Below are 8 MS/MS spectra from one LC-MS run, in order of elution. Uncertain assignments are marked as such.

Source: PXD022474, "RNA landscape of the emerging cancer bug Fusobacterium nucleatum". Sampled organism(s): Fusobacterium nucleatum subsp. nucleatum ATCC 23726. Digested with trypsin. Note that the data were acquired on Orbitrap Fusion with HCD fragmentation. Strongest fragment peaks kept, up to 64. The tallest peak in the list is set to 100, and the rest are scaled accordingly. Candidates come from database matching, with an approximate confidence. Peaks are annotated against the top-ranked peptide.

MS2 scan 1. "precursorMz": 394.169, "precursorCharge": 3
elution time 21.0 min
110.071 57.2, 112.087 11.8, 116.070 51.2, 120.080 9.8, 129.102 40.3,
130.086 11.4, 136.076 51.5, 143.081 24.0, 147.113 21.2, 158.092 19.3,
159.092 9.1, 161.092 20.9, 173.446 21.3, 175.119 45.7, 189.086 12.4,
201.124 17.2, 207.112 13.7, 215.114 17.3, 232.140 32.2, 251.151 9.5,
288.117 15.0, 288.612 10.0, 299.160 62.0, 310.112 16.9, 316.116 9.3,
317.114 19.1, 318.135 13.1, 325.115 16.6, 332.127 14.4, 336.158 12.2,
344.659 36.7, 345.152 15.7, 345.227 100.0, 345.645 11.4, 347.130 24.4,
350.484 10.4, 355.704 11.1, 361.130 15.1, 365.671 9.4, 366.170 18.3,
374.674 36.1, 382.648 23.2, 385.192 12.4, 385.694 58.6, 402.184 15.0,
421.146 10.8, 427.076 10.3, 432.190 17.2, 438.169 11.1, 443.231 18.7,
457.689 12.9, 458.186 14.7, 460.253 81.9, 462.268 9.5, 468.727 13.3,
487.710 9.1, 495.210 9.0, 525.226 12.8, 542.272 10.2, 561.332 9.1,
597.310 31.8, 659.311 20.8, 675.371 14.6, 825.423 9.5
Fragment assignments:
110.071: immonium H
112.087: immonium R-NH3
158.092: y1-NH3
161.092: a2
175.119: y1
189.086: b2
215.114: y2-NH3
232.140: y2
299.160: y5²⁺
345.227: y3
355.704: y6²⁺
361.130: b6²⁺
443.231: y4-NH3
460.253: y4
487.710: y8-H2O²⁺
597.310: y5
825.423: y7
Proposed peptide: STEDLHDLGR with a calcium ion in place of two protons (+37.947 Da); the site is not settled (prob. 90%)
Protein match: N-acetyl sugar amidotransferase (HMPREF0397_1941, D5RFF6)

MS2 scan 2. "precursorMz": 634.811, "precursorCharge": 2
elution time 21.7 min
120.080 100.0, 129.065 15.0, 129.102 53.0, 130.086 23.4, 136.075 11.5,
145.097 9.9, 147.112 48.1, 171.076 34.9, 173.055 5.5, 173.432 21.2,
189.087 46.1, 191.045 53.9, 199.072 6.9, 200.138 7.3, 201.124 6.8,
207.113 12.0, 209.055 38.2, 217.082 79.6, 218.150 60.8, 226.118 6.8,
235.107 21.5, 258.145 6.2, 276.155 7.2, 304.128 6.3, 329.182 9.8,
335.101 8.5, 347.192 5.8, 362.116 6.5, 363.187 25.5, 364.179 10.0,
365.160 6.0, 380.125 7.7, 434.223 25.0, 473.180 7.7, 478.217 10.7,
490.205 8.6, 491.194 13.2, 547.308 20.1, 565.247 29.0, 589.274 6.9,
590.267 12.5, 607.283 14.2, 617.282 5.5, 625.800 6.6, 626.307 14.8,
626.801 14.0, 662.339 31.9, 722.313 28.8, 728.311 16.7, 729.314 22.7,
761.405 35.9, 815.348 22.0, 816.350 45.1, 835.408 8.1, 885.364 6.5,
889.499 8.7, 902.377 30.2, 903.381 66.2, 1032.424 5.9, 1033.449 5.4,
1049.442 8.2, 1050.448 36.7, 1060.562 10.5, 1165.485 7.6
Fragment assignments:
129.102: y1-H2O
130.086: y1-NH3
147.112: y1
191.045: b2-H2O
200.138: y2-H2O
201.124: y2-NH3
209.055: b2
218.150: y2
329.182: y3-H2O
347.192: y3
380.125: b4
434.223: y4
490.205: b5-H2O
491.194: b5-NH3
547.308: y5
589.274: b6-H2O
607.283: b6
625.800: parent-H2O²⁺
626.307: parent-NH3²⁺
662.339: y6
722.313: b7
761.405: y7
835.408: b8
889.499: y8
1033.449: b10-H2O
1060.562: y10
Proposed peptide: EGGNKVDISEAK, carrying a sodium ion in place of a proton (+21.982 Da) at an undetermined site (prob. 90%)
Protein match: Electron transfer flavoprotein FAD-binding domain protein (etfA, D5RDU7)

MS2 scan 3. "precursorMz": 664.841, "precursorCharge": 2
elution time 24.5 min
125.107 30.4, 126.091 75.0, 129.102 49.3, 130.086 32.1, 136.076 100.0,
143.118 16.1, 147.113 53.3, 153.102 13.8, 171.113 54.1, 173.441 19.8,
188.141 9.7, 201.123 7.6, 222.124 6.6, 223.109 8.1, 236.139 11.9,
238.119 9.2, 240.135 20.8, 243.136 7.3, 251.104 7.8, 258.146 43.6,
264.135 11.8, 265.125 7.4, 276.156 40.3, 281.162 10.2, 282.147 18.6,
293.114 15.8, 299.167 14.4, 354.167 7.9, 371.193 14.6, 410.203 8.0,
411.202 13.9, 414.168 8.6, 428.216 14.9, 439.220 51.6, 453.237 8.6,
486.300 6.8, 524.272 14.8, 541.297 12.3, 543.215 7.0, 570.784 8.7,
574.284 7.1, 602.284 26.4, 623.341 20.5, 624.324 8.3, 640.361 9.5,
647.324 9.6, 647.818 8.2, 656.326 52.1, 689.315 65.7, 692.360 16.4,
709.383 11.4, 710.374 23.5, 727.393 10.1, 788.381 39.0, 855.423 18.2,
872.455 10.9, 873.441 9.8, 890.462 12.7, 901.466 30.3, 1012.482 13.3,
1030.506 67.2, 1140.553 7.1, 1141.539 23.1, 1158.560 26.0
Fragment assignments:
129.102: y1-H2O
130.086: y1-NH3
136.076: immonium Y
143.118: a1
147.113: y1
171.113: b1
223.109: int(SY-CO)
243.136: int(EL)
251.104: int(SY)
258.146: y2-H2O
276.156: y2
281.162: b2-H2O
282.147: b2-NH3
293.114: int(YE)
299.167: b2
371.193: int(QEL)
410.203: b3-H2O
414.168: int(SYY)
428.216: b3
439.220: y3
524.272: b4-NH3
541.297: b4
570.784: y9-H2O²⁺
602.284: y4
623.341: b5-NH3
640.361: b5
656.326: parent-NH3²⁺
689.315: y5
709.383: b6-H2O
710.374: b6-NH3
727.393: b6
788.381: y6
872.455: b7-H2O
873.441: b7-NH3
890.462: b7
901.466: y7
1012.482: y8-H2O
1030.506: y8
1140.553: y9-H2O
1141.539: y9-NH3
1158.560: y9
Proposed peptide: [Acetyl]-KQELVSYYEK (prob. 90%)
Bond coverage: 9 of 9; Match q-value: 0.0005; Protein match: DegT/DnrJ/EryC1/StrS aminotransferase family protein (HMPREF0397_1958, D5RFH3)

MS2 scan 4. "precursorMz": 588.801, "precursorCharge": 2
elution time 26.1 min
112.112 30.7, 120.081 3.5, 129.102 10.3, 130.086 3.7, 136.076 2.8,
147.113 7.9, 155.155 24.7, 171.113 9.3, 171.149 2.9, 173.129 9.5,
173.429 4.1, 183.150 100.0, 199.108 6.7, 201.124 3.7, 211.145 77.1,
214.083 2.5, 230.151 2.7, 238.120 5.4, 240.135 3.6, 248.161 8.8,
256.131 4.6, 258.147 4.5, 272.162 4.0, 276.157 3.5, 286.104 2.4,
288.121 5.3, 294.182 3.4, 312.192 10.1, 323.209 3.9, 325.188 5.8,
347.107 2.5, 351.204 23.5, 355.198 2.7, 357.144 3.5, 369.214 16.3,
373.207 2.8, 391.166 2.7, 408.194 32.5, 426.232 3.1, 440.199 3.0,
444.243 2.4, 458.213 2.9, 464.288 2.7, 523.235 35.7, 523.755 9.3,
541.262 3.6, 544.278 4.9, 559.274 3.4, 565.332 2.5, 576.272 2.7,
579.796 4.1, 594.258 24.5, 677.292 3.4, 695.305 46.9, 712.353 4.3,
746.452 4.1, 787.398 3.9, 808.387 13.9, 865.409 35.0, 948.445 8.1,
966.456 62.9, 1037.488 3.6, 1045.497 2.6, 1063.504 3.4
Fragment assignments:
112.112: a1
129.102: y1-H2O
130.086: y1-NH3
147.113: y1
171.113: int(GL)
183.150: a2
211.145: b2
230.151: y2-H2O
248.161: y2
272.162: int(TGL)
288.121: int(TAD)
294.182: b3-H2O
312.192: b3
351.204: b4-H2O
369.214: b4
373.207: int(TGLT)
391.166: y3-NH3
408.194: y3
464.288: b5-H2O
565.332: b6-H2O
579.796: parent-H2O²⁺
594.258: y5
677.292: y6-H2O
695.305: y6
808.387: y7
865.409: y8
948.445: y9-H2O
966.456: y9
1037.488: y10
Proposed peptide: [Delta:H(2)C(2)]-IATGLTADC[Carbamidomethyl]TK (prob. 65%)

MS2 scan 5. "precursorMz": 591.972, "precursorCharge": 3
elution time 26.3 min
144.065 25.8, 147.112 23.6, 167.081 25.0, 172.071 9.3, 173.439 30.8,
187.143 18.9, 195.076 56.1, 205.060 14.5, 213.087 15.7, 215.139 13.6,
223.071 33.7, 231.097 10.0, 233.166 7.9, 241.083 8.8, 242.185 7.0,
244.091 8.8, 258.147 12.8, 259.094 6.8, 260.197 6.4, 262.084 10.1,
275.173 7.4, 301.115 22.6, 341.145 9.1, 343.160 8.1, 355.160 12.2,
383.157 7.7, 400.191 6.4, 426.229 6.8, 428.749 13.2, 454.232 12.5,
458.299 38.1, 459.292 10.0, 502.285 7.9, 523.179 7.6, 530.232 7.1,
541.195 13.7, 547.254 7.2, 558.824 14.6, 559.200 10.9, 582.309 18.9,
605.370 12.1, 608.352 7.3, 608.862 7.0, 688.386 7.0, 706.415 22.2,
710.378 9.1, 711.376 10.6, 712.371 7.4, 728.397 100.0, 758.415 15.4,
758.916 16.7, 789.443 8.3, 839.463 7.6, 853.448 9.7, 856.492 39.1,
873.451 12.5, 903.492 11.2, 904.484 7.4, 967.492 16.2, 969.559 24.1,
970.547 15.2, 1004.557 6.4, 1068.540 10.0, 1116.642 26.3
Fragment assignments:
144.065: a1
147.112: y1
231.097: a2
241.083: b2-H2O
258.147: y2-NH3
259.094: b2
275.173: y2
301.115: int(GNE)
341.145: int(PEN)
343.160: int(NEV)
428.749: y7²⁺
454.232: int(PENL)
541.195: b5-H2O
558.824: y9²⁺
559.200: b5
608.352: y10²⁺
710.378: y6-H2O
711.376: y6-NH3
728.397: y6
758.415: y13²⁺
758.916: y13²⁺ 13C
839.463: y7-NH3
856.492: y7
1116.642: y9
Proposed peptide: [Acetyl]-ESGNEVFIKPENLQK (prob. 85%)
Bond coverage: 7 of 14; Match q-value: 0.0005; Protein match: threonine ammonia-lyase (ilvA, D5RDB3)

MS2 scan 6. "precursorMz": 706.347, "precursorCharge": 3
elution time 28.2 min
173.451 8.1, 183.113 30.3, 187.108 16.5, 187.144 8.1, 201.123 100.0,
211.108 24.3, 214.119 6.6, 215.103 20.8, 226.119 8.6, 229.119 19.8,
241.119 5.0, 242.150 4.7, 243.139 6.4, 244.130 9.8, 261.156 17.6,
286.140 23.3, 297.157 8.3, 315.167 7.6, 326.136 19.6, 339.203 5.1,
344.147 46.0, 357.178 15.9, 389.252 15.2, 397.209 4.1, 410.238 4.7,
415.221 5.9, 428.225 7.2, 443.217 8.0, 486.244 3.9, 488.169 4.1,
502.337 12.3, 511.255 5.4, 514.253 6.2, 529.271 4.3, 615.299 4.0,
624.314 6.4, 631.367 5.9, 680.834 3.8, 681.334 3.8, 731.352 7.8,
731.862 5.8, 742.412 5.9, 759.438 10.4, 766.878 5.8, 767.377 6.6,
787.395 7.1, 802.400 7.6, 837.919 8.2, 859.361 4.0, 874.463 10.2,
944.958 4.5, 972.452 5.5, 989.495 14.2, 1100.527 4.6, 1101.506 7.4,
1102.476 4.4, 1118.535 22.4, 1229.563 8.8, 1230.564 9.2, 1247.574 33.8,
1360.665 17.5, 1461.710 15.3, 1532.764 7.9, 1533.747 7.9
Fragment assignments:
187.108: int(VD-CO)
201.123: a2
211.108: b2-H2O
214.119: int(AAA)
215.103: int(VD)
229.119: b2
242.150: int(VAA)
244.130: y2-NH3
261.156: y2
286.140: int(DVA)
315.167: int(AAAT)
326.136: b3-H2O
344.147: b3
357.178: int(DVAA)
389.252: y3
415.221: a4
443.217: b4
486.244: y8-H2O²⁺
502.337: y4
514.253: b5
680.834: y11²⁺
681.334: y11²⁺ 13C
731.352: y12²⁺
742.412: y6-NH3
759.438: y6
766.878: y13²⁺
767.377: y13²⁺ 13C
802.400: y14²⁺
837.919: y15²⁺
874.463: y7
944.958: y17²⁺
972.452: y8-NH3
989.495: y8
1100.527: y9-H2O
1101.506: y9-NH3
1118.535: y9
1229.563: y10-H2O
1230.564: y10-NH3
1247.574: y10
1360.665: y11
1461.710: y12
1532.764: y13
Proposed peptide: [Acetyl]-SVDVAAATLEEDDQELKNK (prob. 85%)
Bond coverage: 15 of 18; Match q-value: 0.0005; Protein match: Electron transfer flavoprotein FAD-binding domain protein (etfA, D5RDU7)

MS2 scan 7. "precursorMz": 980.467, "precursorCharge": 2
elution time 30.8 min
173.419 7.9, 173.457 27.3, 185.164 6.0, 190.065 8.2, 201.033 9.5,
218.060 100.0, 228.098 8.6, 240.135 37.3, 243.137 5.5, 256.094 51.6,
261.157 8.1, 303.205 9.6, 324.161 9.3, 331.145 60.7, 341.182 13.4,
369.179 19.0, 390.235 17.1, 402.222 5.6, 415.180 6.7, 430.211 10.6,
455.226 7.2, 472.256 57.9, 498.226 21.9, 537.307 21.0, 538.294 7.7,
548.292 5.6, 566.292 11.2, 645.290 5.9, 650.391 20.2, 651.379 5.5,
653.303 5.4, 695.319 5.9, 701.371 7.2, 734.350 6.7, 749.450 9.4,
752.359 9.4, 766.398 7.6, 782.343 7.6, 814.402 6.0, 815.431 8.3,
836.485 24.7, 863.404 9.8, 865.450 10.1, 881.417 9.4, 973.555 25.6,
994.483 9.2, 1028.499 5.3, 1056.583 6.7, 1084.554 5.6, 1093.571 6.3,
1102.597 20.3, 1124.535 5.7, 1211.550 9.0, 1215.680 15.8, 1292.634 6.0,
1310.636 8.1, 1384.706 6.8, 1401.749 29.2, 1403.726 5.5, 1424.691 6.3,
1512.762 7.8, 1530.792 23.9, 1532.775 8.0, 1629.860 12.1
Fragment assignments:
228.098: a2
256.094: b2
261.157: y2
341.182: a3
369.179: b3
455.226: y4-NH3
472.256: y4
498.226: b4
645.290: b5
814.402: y7
1028.499: y9
Proposed peptide: [Delta:H(2)C(2)]-NDIEFSTVDVDNIPNNK (prob. 90%)
Bond coverage: 8 of 16; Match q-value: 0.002; Protein match: Phosphoglycerate kinase (pgk, Q8RFN7)

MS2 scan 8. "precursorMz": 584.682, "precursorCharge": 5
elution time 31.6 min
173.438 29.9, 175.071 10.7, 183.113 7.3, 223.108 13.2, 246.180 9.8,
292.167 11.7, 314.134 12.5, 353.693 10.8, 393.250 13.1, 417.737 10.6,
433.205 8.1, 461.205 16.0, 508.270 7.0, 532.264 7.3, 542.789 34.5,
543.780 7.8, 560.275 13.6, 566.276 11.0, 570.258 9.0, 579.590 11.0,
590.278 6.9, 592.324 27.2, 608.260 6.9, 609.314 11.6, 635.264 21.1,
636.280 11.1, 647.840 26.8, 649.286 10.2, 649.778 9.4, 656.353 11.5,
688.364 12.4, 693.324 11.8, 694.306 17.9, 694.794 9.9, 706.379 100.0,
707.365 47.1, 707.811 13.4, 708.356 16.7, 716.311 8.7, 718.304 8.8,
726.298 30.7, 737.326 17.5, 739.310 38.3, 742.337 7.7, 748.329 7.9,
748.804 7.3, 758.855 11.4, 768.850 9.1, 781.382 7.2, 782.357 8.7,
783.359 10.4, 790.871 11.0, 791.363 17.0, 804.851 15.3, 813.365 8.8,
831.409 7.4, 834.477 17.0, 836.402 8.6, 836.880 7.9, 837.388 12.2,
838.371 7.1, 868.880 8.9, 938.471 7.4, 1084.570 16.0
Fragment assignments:
175.071: a2
223.108: b4²⁺
246.180: y2
292.167: int(KY)
314.134: int(PTD)
353.693: y6²⁺
393.250: y3
417.737: y7²⁺
461.205: int(PTDF)
508.270: y4
542.789: y9²⁺
560.275: int(PTDFV)
592.324: y10²⁺
608.260: b5
647.840: y11-NH3²⁺
656.353: y11²⁺
688.364: y6-H2O
706.379: y6
739.310: b12-H2O²⁺
804.851: b13²⁺
834.477: y7
868.880: b14²⁺
1084.570: y9
Proposed peptide: DSNKYEVYM[Oxidation]LPTLQVSYKPTDFVK and a calcium ion in place of two protons (+37.947 Da), position not fixed by the fragments (prob. 40%)